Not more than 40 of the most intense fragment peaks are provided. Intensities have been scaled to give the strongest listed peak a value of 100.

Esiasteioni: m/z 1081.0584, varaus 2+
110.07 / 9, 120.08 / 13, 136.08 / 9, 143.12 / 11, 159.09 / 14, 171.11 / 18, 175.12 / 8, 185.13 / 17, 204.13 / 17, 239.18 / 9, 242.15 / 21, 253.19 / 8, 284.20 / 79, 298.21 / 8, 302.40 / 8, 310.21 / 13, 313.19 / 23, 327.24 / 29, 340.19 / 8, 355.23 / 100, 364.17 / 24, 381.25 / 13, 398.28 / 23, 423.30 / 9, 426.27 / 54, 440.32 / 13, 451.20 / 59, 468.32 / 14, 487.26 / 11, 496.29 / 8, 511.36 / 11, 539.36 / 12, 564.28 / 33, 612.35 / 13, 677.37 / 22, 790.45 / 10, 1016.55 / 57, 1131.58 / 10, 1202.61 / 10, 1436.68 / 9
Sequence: GILAIAWSM(ox)ADPELLLSC(cam)GK
ID confidence: firm, 99%
Modifications: oxidation on M9 and carbamidomethylation on C18 | Elemental formula: C96H157N23O29S2 | Precursor error: +2.9 ppm | Explained intensity: 70% | Bonds covered: 15 of 19 | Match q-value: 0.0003 | Protein: Protein transport protein Sec31A (SEC31A, O94979) | Observed mass: 2160.102 Da | Stretches of unproven order: G1-I2, S8-M9, P12-E13, G19-K20
Identified fragments:
  143.12 a2
  159.09 imm. W
  171.11 b2
  185.13 int(LA)
  204.13 y2
  284.20 b3
  298.21 int(ILA)
  327.24 a4
  340.19 int(PEL)
  355.23 b4
  364.17 y3
  440.32 a5
  451.20 y4
  468.32 b5
  511.36 a6
  539.36 b6
  564.28 y5
  677.37 y6
  790.45 y7
  1016.55 y9
  1131.58 y10
  1202.61 y11
  1436.68 y13

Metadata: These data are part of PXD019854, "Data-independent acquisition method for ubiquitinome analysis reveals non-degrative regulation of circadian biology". The sample was obtained from Homo sapiens. Conditions of this sample: strain: U2OS; material: cells; treatment: MG132 (proteasome inhibitor); dose: 10 µM; time: 4 h; medium: DMEM with 10% fetal bovine serum; extract: diGly (K-ε-GG) antibody enrichment; fraction: pool P2. The peptides result from digestion with trypsin. Instrument: Q Exactive; fragmentation: HCD.